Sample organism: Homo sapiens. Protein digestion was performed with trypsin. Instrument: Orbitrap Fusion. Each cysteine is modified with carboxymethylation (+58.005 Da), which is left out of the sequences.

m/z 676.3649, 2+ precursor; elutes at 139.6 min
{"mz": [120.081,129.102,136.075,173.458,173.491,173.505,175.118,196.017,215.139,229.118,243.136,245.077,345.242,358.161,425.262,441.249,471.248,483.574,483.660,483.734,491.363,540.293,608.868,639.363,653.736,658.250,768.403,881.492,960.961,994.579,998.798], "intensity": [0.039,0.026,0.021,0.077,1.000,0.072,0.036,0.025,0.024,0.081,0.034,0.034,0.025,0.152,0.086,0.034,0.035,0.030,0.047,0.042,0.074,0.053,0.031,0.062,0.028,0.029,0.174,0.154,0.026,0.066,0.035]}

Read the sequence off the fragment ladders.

Neutral precursor mass: 1350.715 Da, from m/z 676.3649 at charge 2+.

Take water plus a proton (19.018) as the start and read the y series from the C-terminus:
y1 175.118: +156.100 = R
y3 425.262: +250.144 = tentatively H + L/I, order unknown
y4 540.293: +115.031 = D
y5 639.363: +99.070 = V
y6 768.403: +129.040 = E
y7 881.492: +113.089 = L/I
y8 994.579: +113.087 = L/I
Last y ion to MH+: 357.14 = a stretch of undetermined residues

b series (read from the N-terminus; start 1.007, a proton):
b2 229.118: +228.111 = tentatively D + L/I, or E + V, or M + P, order unknown
b3 358.161: +129.043 = E
b4 471.248: +113.087 = L/I

These singly charged ions give only part of the sequence: {228.111}ELLEVD{250.144}R. L = Leu or Ile.

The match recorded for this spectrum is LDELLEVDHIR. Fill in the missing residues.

228.111 Da is LD, whose residues add up to 228.111.
250.144 Da is HI, whose residues add up to 250.143.
The peptide's calculated mass is 1350.714 Da.

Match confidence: firm
Annotation:
  175.118 y1+
  425.262 y3+
  540.293 y4+
  639.363 y5+
  768.403 y6+
  881.492 y7+
  441.249 y7++
  994.579 y8+
  229.118 b2+
  358.161 b3+
  471.248 b4+